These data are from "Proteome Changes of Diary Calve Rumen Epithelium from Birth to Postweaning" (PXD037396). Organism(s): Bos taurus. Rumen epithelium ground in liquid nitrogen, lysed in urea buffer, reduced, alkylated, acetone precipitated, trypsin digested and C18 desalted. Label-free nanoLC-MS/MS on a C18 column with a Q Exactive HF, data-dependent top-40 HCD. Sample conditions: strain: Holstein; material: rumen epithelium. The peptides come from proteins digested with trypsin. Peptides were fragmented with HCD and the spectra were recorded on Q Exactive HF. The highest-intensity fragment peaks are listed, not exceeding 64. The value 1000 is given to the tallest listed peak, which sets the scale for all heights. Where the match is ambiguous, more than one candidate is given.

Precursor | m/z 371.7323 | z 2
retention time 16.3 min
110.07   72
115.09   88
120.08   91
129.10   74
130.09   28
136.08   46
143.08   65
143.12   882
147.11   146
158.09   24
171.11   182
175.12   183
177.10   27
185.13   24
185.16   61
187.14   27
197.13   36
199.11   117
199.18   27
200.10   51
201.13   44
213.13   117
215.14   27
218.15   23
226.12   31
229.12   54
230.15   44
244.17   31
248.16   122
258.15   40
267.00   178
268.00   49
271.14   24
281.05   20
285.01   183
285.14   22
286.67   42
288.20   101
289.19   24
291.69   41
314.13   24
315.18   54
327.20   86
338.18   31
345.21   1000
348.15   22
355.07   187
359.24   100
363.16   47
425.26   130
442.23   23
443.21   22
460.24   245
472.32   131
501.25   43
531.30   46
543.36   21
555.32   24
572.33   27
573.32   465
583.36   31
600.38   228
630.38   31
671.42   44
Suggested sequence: AAQLAIR (fair); or AAGALLAR (speculative)
Another sequence also explains some of the peaks.
Fragment ions for the leading candidate: 115.09 [a2], 143.08 [b2], 158.09 [y1-NH3], 175.12 [y1], 271.14 [b3], 288.20 [y2], 359.24 [y3], 472.32 [y4], 583.36 [y5-NH3], 600.38 [y5], 671.42 [y6]